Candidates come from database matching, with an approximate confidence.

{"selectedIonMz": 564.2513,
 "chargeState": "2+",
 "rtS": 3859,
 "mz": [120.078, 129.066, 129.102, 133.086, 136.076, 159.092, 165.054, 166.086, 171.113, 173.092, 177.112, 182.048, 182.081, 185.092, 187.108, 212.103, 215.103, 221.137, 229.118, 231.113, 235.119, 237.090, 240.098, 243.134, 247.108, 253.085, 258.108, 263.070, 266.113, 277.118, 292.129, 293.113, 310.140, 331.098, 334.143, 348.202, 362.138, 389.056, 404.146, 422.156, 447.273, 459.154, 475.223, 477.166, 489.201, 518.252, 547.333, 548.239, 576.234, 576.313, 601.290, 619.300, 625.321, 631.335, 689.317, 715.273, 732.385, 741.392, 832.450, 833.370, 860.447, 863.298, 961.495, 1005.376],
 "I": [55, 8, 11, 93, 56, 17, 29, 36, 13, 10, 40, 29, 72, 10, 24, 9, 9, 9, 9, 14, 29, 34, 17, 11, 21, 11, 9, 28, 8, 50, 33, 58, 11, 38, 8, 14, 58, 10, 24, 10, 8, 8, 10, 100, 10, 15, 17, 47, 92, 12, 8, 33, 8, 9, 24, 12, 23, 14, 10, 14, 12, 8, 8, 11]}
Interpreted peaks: imm. Y at 136.076 | y1 at 182.081 | a2 at 187.108 | b2 at 215.103 | y2-H2O at 292.129 | y2-NH3 at 293.113 | y2 at 310.140 | a3 at 334.143 | b3 at 362.138 | y3-NH3 at 422.156 | b4-H2O at 459.154 | int M[Oxidation]DVI at 475.223 | b4 at 477.166 | a5 at 548.239 | b5 at 576.234 | b6-CH4SO at 625.321 | b6 at 689.317
Ranking:
1. DVM[Oxidation]DVIEQY (prob. 99%)
Modifications: oxidation on M3
Monoisotopic mass: 1126.4852 Da
Bond coverage: 7 of 8
Taxon: Homo sapiens
Precursor neutral mass: 1126.488 Da

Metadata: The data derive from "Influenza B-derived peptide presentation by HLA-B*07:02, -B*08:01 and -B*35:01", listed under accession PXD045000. Source species: Homo sapiens. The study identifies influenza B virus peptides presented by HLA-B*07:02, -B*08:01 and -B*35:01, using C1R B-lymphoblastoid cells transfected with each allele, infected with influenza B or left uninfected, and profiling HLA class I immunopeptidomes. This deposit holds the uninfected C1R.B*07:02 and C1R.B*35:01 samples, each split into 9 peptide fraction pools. Sample conditions: strain: C1R.B*35:01; material: B-lymphoblastoid cells; genotype: transfected with HLA-B*35:01; treatment: uninfected; extract: HLA class I peptides immunopurified with W6/32 antibody; fraction: pool 6. There was no protease digestion in this experiment. Spectra were acquired on Q Exactive.